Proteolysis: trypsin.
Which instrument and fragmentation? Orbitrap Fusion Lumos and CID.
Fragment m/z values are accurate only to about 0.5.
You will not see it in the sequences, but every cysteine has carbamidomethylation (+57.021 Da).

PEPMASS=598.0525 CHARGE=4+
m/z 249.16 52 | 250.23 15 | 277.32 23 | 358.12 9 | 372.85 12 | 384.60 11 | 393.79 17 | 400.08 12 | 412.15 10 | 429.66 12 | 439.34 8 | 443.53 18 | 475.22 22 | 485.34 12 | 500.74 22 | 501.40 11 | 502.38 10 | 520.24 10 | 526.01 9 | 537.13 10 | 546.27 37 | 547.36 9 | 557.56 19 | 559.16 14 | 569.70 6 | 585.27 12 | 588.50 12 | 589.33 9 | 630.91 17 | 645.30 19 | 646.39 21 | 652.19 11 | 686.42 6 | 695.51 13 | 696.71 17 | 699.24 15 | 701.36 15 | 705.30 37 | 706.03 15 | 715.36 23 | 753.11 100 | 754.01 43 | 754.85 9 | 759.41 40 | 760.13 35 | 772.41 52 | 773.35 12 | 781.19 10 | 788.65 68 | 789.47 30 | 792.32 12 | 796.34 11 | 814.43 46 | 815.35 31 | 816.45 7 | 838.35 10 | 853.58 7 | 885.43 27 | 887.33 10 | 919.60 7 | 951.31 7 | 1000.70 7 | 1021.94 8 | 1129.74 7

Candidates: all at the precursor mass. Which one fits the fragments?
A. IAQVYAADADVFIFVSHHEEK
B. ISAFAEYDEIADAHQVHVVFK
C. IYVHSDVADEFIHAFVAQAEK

Option: C; peptide: IYVHSDVADEFIHAFVAQAEK. Ion types: b and y; matched: 6 for A, 3 for B and 25 for C.

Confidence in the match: high
Marked peaks: a2 at 249.16, b6 2+ or b3-H2O at 358.12, y4 at 475.22, b9 2+ or y9 2+ at 500.74, y5 at 546.27, y5 isotope at 547.36, y10 2+ at 557.56, y11 2+ at 630.91, y6 at 645.30, y12 2+ or b12 2+ at 695.51, y19 3+ or b19 3+ at 705.30, b6 at 715.36, y13 2+ at 753.11, y20 3+ at 759.41, y14 2+ at 788.65, y7 at 792.32, b7-H2O at 796.34, b7 at 814.43, b7 isotope at 815.35, b8 at 885.43, b18 2+ at 1021.94